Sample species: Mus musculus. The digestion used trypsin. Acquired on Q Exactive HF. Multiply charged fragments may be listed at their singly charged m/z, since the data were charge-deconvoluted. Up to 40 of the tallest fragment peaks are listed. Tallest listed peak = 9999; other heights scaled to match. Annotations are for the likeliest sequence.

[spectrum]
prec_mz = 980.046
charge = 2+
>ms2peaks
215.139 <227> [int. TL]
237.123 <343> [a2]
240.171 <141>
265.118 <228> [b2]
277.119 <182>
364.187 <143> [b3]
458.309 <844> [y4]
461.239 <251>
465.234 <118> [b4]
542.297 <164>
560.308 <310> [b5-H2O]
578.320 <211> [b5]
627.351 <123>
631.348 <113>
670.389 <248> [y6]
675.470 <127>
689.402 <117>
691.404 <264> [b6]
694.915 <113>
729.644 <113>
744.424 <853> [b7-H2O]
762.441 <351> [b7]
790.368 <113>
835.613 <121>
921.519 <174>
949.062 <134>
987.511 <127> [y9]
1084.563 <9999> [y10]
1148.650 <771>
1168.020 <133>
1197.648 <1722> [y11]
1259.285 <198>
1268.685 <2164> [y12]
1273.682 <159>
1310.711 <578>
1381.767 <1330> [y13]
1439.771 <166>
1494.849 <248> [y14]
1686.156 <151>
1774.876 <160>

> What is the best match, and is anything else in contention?
TYVTLLALPSTEPDGLLR (prob. 99%)

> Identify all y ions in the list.
y4, y6, y9, y10, y11, y12, y13 and y14.

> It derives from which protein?
Protein phosphatase 1 regulatory subunit 21 (Ppp1r21, Q3TDD9), residues 400 to 417.

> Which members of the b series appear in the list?
b2, b3, b4, b5, b6 and b7.

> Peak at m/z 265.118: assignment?
Ion: b2. m/z: 265.118. Corresponds to the first 2 residues (TY), charge 1+.